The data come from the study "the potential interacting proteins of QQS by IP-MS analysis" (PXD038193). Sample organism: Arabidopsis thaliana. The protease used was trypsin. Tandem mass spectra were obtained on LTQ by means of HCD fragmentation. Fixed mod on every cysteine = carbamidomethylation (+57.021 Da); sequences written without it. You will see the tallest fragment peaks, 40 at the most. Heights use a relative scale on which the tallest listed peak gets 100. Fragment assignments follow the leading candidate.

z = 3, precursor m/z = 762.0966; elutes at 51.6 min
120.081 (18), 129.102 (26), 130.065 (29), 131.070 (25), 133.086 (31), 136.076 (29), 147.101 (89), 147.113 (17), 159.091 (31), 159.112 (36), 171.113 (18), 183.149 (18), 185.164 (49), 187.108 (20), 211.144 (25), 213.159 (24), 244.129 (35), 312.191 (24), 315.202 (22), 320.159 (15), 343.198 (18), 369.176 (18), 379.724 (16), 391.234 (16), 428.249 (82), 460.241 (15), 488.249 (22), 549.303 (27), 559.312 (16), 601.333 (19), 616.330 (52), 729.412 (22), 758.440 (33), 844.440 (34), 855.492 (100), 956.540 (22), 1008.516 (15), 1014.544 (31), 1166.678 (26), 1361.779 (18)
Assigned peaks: 855.49 -> y(9), 428.25 -> y(9)^2+, 159.11 -> a(2), 244.13 -> b(3), 758.44 -> y(8), 136.08 -> Imm-Y, 1166.68 -> y(12), 129.10 -> y(1)-H2O, 211.14 -> internal-IP, 312.19 -> internal-TPL, 488.25 -> b(5)-H2O, 315.20 -> a(4), 956.54 -> y(10), 187.11 -> b(2), 601.33 -> b(6)-H2O, 343.20 -> b(4), 183.15 -> internal-IP-CO, 171.11 -> internal-GL, 147.11 -> y(1), 379.72 -> y(8)^2+, 320.16 -> internal-GVY
Likeliest peptide: SVGVYIIPSTTPLTPPVSGGLTK
Conf.: 90%
PTMs: none
Elemental formula: C105H174N24O32
Precursor mass error: -2.0 ppm
Share of listed intensity explained: 53%
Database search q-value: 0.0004
Measured neutral mass: 2283.268 Da
Termini: one end was not made by the enzyme